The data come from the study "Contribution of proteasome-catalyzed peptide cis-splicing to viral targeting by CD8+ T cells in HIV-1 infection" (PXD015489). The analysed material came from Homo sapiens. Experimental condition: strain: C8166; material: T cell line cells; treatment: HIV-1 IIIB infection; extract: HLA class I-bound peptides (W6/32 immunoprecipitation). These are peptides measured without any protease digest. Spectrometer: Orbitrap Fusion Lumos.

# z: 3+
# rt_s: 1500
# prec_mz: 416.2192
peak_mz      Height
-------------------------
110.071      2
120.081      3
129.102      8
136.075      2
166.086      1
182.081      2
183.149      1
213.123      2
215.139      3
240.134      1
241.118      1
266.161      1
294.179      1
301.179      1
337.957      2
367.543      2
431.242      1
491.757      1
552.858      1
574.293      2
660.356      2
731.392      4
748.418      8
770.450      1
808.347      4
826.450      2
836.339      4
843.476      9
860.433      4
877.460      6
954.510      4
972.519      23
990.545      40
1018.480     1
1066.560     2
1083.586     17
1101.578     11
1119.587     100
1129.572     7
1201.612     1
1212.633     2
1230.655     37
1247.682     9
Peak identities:
ion	m/z
imm(H)	110.071
imm(F)	120.081
y1	166.086
b2-H2O	240.134
b2-NH3	241.118
y2	294.179
y3	431.242
Top candidate: KESQETLHKF
How sure: good, 90%
Elemental formula: C55H87N15O18 | Mass error: +0.3 ppm | Bonds covered: 3 of 9